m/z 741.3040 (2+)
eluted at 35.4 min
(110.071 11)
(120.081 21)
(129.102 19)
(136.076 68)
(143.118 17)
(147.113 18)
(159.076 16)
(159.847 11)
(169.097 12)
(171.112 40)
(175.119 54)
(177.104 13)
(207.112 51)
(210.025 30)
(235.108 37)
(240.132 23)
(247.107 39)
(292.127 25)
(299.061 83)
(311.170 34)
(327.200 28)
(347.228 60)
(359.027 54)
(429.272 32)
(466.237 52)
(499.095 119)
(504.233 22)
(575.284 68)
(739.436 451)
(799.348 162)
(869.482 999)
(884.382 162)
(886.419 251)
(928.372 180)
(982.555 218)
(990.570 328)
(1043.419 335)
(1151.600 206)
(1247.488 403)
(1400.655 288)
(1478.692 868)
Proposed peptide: YAGFDESEFTC(+57.02)R - very high, 99%
Modified residues: carbamidomethylation on C11
Elemental formula: C64H88N16O23S
Mass error: +0.4 ppm
Matched intensity: 23%
Bonds covered: 6 of 11
Precursor neutral mass: 1480.593 Da
Identified fragments: 120.081 [immonium F]; 136.076 [immonium Y]; 175.119 [y1+]; 207.112 [a2+]; 235.108 [b2+]; 292.127 [b3+]; 799.348 [y6+]; 928.372 [y7+]; 1043.419 [y8+]; 1247.488 [y10+]

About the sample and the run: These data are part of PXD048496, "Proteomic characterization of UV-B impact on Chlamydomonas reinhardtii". The specimen is from Chlamydomonas reinhardtii. Sample conditions: material: cells, membrane-enriched pellet; treatment: UV-B; time: 16 h; medium: High Salt Medium. Cleaved with trypsin. The data come from Q Exactive HF.